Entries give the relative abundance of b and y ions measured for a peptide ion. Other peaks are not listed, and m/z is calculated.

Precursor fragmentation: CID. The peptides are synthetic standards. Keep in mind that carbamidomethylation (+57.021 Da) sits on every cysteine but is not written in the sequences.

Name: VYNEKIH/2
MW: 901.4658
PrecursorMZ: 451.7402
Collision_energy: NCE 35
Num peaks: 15
156.077 110 y1
263.139 220 b2
263.653 20 y4(2+)
269.161 30 y2
320.674 140 y5(2+)
374.205 70 b6(2+)
377.182 30 b3
397.256 100 y3
402.206 500 y6(2+)
506.225 40 b4
526.298 130 y4
634.320 30 b5
640.341 999 y5
747.404 170 b6
803.405 90 y6

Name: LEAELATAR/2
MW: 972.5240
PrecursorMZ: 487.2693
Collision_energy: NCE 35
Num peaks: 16
175.119 10 y1
243.134 410 b2
246.156 40 y2
314.171 90 b3
347.204 160 y3
366.206 20 y7(2+)
418.241 300 y4
443.214 120 b4
531.325 220 y5
556.298 130 b5
627.335 90 b6
660.367 160 y6
728.383 30 b7
731.405 999 y7
799.420 10 b8
860.447 30 y8

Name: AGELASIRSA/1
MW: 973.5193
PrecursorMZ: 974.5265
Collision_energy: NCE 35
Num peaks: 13
333.188 10 y3
371.193 30 b4
442.230 30 b5
446.272 40 y4
529.262 60 b6
533.304 50 y5
604.341 60 y6
642.346 40 b7
717.425 999 y7
798.447 480 b8
846.468 50 y8
885.479 170 b9
903.489 659 y9

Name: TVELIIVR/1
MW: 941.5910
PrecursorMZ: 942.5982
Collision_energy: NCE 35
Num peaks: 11
274.187 10 y2
330.166 120 b3
387.271 20 y3
443.250 310 b4
500.355 50 y4
556.334 160 b5
613.440 999 y5
669.418 90 b6
742.482 50 y6
768.487 30 b7
841.551 30 y7

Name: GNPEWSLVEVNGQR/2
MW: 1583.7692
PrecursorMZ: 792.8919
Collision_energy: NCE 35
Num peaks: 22
360.199 70 y3
398.167 20 b4
457.756 30 y8(2+)
474.242 230 y4
573.310 200 y5
584.246 110 b5
671.278 60 b6
702.353 539 y6
707.360 999 y12(2+)
784.362 150 b7
801.421 370 y7
883.431 270 b8
914.505 150 y8
1001.537 370 y9
1012.473 120 b9
1111.542 170 b10
1187.617 180 y10
1225.585 60 b11
1282.606 20 b12
1316.659 20 y11
1410.665 30 b13
1413.712 10 y12

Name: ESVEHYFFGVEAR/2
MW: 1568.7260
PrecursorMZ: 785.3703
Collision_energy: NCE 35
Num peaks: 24
246.156 110 y2
375.199 100 y3
445.193 20 b4
474.267 40 y4
531.289 310 y5
563.277 370 y9(2+)
582.252 170 b5
627.799 130 y10(2+)
662.796 10 b11(2+)
677.333 140 y11(2+)
678.357 460 y6
720.849 210 y12(2+)
745.315 290 b6
825.425 969 y7
892.384 150 b7
988.489 999 y8
1039.452 140 b8
1096.473 30 b9
1125.548 440 y9
1195.542 110 b10
1254.590 120 y10
1324.584 180 b11
1353.659 10 y11
1395.622 30 b12

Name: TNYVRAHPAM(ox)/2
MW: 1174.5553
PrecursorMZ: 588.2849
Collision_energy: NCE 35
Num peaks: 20
166.053 20 y1
216.098 60 b2
237.090 50 y2
334.143 350 y3
353.188 40 b6(2+)
379.161 40 b3
399.208 30 y7(2+)
421.717 20 b7(2+)
470.243 60 b8(2+)
471.202 170 y4
480.740 130 y8(2+)
505.762 589 b9(2+)
537.761 160 y9(2+)
542.239 50 y5
698.340 80 y6
705.368 100 b6
797.409 60 y7
842.427 999 b7
960.472 30 y8
1010.517 10 b9

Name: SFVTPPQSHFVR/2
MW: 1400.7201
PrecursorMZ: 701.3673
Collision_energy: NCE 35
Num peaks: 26
235.108 90 b2
274.187 10 y2
334.176 80 b3
387.206 10 y6(2+)
421.256 30 y3
435.224 220 b4
484.259 999 y8(2+)
532.277 30 b5
534.783 340 y9(2+)
558.315 40 y4
564.777 30 b10(2+)
584.317 70 y10(2+)
614.311 10 b11(2+)
629.329 10 b6
645.347 60 y5
657.851 40 y11(2+)
757.388 10 b7
773.405 20 y6
844.420 20 b8
870.458 140 y7
967.511 979 y8
981.479 20 b9
1068.558 190 y9
1128.547 20 b10
1167.627 30 y10
1227.616 40 b11

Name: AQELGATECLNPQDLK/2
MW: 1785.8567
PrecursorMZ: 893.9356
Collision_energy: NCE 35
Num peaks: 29
260.197 30 y2
329.146 60 b3
375.224 70 y3
442.230 60 b4
499.251 30 b5
503.282 20 y4
570.288 70 b6
600.335 999 y5
671.336 70 b7
714.378 500 y6
729.867 100 y13(2+)
794.388 150 y14(2+)
800.378 110 b8
827.462 120 y7
858.417 20 y15(2+)
960.409 50 b9
987.493 370 y8
1073.493 210 b10
1116.535 300 y9
1187.536 470 b11
1217.583 420 y10
1284.589 10 b12
1288.620 150 y11
1345.642 380 y12
1412.647 50 b13
1458.726 110 y13
1527.674 120 b14
1587.768 40 y14
1640.758 70 b15

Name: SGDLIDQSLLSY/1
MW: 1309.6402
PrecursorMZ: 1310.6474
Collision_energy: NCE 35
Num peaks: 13
486.256 50 b5
495.281 10 y4
582.313 10 y5
601.283 40 b6
710.372 50 y6
729.341 110 b7
816.373 150 b8
825.399 60 y7
929.457 549 b9
938.483 20 y8
1042.542 999 b10
1051.567 20 y9
1129.573 939 b11